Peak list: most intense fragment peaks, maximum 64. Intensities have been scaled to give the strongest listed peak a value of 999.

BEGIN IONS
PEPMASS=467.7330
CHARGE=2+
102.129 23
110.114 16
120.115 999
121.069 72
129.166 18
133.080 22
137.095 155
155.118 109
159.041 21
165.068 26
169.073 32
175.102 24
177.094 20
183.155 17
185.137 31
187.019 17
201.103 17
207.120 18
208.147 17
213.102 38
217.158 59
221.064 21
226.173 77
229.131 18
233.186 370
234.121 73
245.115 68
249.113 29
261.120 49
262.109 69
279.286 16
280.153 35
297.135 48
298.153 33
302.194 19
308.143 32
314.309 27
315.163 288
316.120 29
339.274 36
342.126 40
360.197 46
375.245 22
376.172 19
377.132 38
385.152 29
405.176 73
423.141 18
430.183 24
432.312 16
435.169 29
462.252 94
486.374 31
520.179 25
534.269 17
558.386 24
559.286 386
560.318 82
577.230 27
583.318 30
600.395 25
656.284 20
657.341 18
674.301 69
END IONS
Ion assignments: y2 at 315.16 | y4 at 559.29 | y4^2+ at 280.15 | y5 at 674.30 | b3 at 376.17 | y5-18 at 656.28
Candidate peptides:
- FIDPFC[Carbamidomethyl]K[Label:13C(6)15N(2)], 98%
Modifications: carbamidomethylation on C6 and a heavy SILAC label on K7
Elemental formula: C38[13C]6H63N7[15N]2O11S
Calculated mass: 933.4510 Da
Precursor error: +0.5 ppm
Explained intensity: 19%
Observed mass: 933.451 Da
Order taken from the database: F1-I2, P4-F5, C6-K7

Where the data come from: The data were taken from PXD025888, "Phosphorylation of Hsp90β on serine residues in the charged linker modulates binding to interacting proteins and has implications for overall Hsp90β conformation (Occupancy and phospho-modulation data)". The sample was obtained from Homo sapiens. These spectra were measured on Orbitrap Fusion.